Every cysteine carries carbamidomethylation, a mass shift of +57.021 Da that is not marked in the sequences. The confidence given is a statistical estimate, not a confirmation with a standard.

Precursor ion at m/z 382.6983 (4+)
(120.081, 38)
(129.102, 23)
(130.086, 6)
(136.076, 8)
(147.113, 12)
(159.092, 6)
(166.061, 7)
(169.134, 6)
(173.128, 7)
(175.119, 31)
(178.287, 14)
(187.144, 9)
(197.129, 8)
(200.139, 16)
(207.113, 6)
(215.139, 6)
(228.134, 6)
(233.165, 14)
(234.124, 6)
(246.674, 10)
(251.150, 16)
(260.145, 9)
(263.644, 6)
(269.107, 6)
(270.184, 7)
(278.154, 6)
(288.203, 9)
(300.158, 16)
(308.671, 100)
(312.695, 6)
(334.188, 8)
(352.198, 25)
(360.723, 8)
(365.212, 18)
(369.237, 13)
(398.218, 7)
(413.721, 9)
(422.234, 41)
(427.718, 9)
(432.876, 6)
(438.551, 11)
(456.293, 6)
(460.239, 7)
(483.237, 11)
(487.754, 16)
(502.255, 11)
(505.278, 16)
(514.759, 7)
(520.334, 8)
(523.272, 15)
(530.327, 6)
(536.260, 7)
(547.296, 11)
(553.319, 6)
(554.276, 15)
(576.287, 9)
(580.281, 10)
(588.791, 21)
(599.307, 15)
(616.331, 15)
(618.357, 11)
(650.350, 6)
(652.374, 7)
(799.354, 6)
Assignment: TLHMAMNLPGMRR, 0.99
Molecular formula: C63H110N22O16S3
Theoretical neutral mass: 1526.7632 Da
Explained intensity: 59%
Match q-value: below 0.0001
Organism: Mus musculus
Measured neutral mass: 1526.764 Da
Order taken from the database: T1-L2, G10-R12
Assigned peaks:
(120.081, 38) ?
(129.102, 23) ?
(130.086, 6) ?
(136.076, 8) ?
(147.113, 12) ?
(159.092, 6) ?
(166.061, 7) ?
(169.134, 6) ?
(173.128, 7) ?
(175.119, 31) y1
(178.287, 14) ?
(187.144, 9) a2
(197.129, 8) b2-H2O
(200.139, 16) int(NL-CO)
(207.113, 6) ?
(215.139, 6) b2
(228.134, 6) int(NL)
(233.165, 14) ?
(234.124, 6) ?
(246.674, 10) ?
(251.150, 16) int(LH)
(260.145, 9) y4++
(263.644, 6) ?
(269.107, 6) int(HM)
(270.184, 7) ?
(278.154, 6) ?
(288.203, 9) ?
(300.158, 16) y5-NH3++
(308.671, 100) y5++
(312.695, 6) ?
(334.188, 8) b3-H2O
(352.198, 25) b3
(360.723, 8) ?
(365.212, 18) y6++
(369.237, 13) ?
(398.218, 7) ?
(413.721, 9) y7-NH3++
(422.234, 41) y7++
(427.718, 9) ?
(432.876, 6) ?
(438.551, 11) y11+++
(456.293, 6) ?
(460.239, 7) ?
(483.237, 11) b4
(487.754, 16) y8++
(502.255, 11) y4-NH3
(505.278, 16) ?
(514.759, 7) y9-NH3++
(520.334, 8) ?
(523.272, 15) y9++
(530.327, 6) ?
(536.260, 7) b5-H2O
(547.296, 11) ?
(553.319, 6) ?
(554.276, 15) b5
(576.287, 9) ?
(580.281, 10) y10-NH3++
(588.791, 21) y10++
(599.307, 15) y5-NH3
(616.331, 15) y5
(618.357, 11) ?
(650.350, 6) ?
(652.374, 7) ?
(799.354, 6) b7

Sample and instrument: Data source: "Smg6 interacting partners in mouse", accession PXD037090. Species sampled: Mus musculus. Conditions of this sample: material: chromatoid body from testis; genotype: control (Smg6 floxed, Ngn3-Cre negative); extract: DDX4 immunoprecipitation (chromatoid body isolation). Protein cleavage by trypsin. How were the spectra acquired? On LTQ Orbitrap Elite, using HCD.